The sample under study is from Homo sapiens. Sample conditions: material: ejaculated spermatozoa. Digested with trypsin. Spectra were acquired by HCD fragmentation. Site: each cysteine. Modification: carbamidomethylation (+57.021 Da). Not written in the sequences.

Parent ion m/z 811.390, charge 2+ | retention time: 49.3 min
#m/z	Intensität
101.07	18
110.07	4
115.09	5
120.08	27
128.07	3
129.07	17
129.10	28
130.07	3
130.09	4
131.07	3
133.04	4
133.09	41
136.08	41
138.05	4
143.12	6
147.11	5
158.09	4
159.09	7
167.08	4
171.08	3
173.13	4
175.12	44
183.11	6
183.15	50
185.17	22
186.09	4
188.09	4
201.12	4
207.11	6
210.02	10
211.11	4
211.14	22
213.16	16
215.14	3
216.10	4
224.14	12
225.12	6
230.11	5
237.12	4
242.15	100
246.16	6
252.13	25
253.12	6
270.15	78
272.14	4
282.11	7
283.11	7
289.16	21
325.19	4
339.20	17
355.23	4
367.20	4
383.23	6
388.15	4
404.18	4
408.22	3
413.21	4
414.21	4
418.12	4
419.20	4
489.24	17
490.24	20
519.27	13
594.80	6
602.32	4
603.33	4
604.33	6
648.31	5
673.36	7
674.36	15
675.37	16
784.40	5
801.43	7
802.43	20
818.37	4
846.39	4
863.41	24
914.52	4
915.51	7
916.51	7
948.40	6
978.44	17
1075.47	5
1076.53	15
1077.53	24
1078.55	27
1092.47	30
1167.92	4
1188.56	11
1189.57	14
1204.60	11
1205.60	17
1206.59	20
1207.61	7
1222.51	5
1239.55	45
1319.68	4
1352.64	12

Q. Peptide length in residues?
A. Residue count: 13.

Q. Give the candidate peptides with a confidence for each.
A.
1. [Acetyl]-NLLFNDNTECLAR (0.99)

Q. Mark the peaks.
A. [(175.12, "y1+"), (246.16, "y2+"), (519.27, "y4+"), (648.31, "y5+"), (863.41, "y7+"), (978.44, "y8+"), (1092.47, "y9+"), (1239.55, "y10+"), (1352.64, "y11+"), (270.15, "b2+"), (383.23, "b3+"), (158.09, "y1-NH3+"), (846.39, "y7-NH3+"), (1222.51, "y10-NH3+"), (252.13, "b2-H2O+"), (253.12, "b2-NH3+"), (129.07, "a1+"), (242.15, "a2+"), (355.23, "a3+"), (120.08, "imm(F)"), (133.04, "imm(C(cam))")]

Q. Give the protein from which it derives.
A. Lactotransferrin (LTF, P02788), residues 659 to 671.